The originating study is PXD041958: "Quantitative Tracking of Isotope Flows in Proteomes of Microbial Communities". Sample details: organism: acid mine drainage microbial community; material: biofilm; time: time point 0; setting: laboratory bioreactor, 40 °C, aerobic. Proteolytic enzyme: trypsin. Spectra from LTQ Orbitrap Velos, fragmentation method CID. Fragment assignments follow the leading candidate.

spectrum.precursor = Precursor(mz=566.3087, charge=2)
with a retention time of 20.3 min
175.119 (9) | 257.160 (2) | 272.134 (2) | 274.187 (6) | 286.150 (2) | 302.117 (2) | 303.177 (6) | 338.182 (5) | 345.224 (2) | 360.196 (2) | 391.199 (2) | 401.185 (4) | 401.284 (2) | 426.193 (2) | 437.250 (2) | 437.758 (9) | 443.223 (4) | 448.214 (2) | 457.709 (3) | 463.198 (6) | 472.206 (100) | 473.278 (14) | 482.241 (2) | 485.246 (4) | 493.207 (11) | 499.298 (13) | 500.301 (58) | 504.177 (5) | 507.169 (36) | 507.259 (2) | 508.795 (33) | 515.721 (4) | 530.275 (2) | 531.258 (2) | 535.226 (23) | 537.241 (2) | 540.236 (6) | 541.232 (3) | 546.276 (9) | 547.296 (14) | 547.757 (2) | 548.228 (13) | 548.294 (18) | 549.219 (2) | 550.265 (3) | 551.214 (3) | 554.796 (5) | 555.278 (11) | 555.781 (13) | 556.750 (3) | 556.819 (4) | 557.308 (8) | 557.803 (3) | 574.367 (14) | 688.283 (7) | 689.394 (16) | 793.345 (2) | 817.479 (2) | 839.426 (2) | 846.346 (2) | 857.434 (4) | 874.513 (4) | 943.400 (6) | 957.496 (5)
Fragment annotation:
175.119: y1
574.367: y5
689.394: y6
817.479: y7
874.513: y8
437.758: y8(2+)
473.278: y9(2+)
508.795: y10(2+)
443.223: b5
957.496: b10
426.193: b5-17
540.236: b6-18
557.308: precursor-18(2+)
557.803: precursor-17(2+)
257.160: int AGK
Proposed sequence: DAAGKDGTIKR
Probability correct: 0.99
Other possibilities: none close
PTMs: none
Theoretical neutral mass: 1130.6044 Da
Intensity explained: 23%
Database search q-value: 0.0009
Residues the ladder does not order: G7-K10